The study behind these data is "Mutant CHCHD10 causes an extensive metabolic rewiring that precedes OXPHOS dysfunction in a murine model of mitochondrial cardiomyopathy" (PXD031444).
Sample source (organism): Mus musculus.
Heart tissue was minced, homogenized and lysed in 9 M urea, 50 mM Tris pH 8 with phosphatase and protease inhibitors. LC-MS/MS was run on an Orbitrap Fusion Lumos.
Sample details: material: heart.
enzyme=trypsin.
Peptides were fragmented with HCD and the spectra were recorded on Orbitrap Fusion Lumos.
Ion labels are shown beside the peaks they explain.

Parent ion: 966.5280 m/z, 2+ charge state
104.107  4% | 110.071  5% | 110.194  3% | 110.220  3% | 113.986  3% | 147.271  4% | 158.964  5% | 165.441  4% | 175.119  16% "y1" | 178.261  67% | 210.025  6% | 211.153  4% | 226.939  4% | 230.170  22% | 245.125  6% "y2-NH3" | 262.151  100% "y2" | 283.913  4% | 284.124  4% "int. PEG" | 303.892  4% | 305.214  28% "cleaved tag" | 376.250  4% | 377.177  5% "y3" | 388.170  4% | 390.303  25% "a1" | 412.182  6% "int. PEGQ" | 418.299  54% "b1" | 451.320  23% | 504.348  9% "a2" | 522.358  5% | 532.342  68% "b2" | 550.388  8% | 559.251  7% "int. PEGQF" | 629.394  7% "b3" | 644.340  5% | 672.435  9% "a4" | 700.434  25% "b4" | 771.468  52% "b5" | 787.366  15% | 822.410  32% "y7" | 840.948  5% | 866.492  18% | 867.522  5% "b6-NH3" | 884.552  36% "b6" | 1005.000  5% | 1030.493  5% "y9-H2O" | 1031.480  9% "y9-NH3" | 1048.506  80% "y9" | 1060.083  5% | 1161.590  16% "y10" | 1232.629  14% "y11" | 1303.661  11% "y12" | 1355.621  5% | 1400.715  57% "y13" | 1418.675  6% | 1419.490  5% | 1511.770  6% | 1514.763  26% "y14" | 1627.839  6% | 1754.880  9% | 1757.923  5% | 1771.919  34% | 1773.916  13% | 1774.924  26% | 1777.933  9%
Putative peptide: (tmtpro)-LNPAAIPEGQFIDSR
Confidence: firm
Molecular formula: C80[13C]7H139N21[15N]2O26 | Monoisotopic mass: 1931.0437 Da | Error: -1.2 ppm | Matched intensity: 66% | Backbone bonds with an ion: 10 of 14 | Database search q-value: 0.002 | Precursor neutral mass: 1931.041 Da | Termini: one end was not made by the enzyme